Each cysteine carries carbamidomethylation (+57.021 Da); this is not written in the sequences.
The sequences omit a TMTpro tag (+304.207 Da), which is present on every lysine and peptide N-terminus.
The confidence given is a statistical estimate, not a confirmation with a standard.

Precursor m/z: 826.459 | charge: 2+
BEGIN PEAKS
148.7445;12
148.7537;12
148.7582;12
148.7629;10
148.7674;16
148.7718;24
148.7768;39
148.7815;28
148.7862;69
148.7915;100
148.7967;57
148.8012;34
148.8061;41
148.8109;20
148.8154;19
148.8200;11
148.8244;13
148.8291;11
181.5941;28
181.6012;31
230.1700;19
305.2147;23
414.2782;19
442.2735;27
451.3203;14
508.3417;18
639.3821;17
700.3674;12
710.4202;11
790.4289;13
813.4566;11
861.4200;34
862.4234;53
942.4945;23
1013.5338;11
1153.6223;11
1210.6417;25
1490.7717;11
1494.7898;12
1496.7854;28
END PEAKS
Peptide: HGSNLEAMGK (high)
Modified residues: only the fixed ones
Explained intensity: 23%
Bond coverage: 8 of 9
Observed mass: 1650.903 Da
Assignments: 305.2147: whole tag, 414.2782: a1, 442.2735: b1, 451.3203: y1, 508.3417: y2, 639.3821: y3, 700.3674: b4, 710.4202: y4, 813.4566: b5, 942.4945: b6, 1013.5338: b7, 1153.6223: y8, 1210.6417: y9

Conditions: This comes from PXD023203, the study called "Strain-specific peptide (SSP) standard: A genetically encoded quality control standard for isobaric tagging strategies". The sample analysed here came from Mus musculus. A TMTpro 16-plex reference sample built from liver proteomes of eight genetically divergent mouse strains serves as a standard to measure reporter-ion interference, using peptides carrying strain-specific missense variants. The same mixed standard was injected in triplicate with three acquisition methods (high-resolution MS2, SPS-MS3, real-time-search MS3), each with and without FAIMS ion mobility. Proteins were digested with trypsin. These are HCD spectra acquired on Orbitrap Eclipse.